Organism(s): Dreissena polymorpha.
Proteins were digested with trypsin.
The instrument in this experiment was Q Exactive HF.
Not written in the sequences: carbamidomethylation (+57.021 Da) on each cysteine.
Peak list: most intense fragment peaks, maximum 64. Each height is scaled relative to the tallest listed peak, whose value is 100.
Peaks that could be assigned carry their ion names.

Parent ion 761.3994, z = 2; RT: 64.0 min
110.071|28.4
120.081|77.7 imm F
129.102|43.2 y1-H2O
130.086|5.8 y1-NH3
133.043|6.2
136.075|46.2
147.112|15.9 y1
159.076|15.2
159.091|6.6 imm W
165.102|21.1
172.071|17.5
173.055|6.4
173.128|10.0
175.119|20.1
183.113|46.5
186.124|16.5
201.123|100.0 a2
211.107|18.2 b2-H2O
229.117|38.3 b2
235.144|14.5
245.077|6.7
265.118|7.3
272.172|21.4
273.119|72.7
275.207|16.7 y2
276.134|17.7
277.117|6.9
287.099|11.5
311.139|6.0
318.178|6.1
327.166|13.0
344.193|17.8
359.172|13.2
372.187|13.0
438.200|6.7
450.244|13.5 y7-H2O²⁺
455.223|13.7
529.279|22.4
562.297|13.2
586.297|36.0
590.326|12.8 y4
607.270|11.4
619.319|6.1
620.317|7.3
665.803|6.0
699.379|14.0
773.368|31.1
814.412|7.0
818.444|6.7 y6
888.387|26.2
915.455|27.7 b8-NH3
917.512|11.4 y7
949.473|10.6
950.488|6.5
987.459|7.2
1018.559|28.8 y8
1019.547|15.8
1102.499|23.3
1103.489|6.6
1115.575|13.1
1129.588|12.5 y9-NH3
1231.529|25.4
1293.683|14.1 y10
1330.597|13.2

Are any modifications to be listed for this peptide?
No, there is none to report.

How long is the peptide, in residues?
It contains 12 residues.

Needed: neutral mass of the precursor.
1520.784 Da [(m/z − 1.00728) × 2].

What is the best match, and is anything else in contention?
EVFQTVDLWEKK, probability 0.99

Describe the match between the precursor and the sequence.
The deviation from the calculated m/z of 761.4010 is -2.1 ppm.

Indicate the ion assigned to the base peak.
The signal at m/z 201.123 is annotated a2: the first 2 residues (EV), charge 1+, minus CO.

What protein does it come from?
Calponin-homology (CH) domain-containing protein (DPMN_044802, A0A9D4HZ24), residues 88 to 99.

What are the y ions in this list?
y1, y2, y4, y6, y7, y8 and y10.